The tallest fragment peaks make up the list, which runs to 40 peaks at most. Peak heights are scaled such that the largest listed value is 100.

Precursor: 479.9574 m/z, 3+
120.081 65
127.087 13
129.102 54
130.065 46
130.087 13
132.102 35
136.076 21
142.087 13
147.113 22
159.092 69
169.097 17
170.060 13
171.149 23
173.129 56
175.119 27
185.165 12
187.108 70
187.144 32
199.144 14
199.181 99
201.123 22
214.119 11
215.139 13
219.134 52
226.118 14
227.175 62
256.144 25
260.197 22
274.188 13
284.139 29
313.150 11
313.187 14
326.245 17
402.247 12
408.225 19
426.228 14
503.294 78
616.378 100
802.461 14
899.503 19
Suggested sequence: LLVVNPWLTQVR, confident, 99%
Modifications: none
Molecular formula: C68H112N18O16
Error: +0.0 ppm
Matched intensity: 53%
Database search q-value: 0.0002
Source protein: Low-density lipoprotein receptor-related protein 2 (Lrp2, A2ARV4)
Species: Mus musculus
Order taken from the database: V4-N5
Matched peaks: 159.092 = Imm-W, 171.149 = int VV-CO, 175.119 = y1, 187.144 = int LT-CO, 199.144 = int VV, 199.181 = a2, 214.119 = int VN, 215.139 = int LT, 227.175 = b2, 256.144 = int PW-CO, 274.188 = y2, 284.139 = int PW, 313.187 = int VVN, 326.245 = b3, 402.247 = y3, 503.294 = y4, 616.378 = y5, 802.461 = y6, 899.503 = y7

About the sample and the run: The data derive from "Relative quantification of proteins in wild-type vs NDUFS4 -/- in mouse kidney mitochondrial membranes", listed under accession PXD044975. Material from Mus musculus was analysed. Conditions of this sample: material: kidney mitochondrial membranes; genotype: wild type; health: healthy; time: age 4-5 weeks. Digested with trypsin. Note that the data were acquired on Q Exactive HF with HCD fragmentation.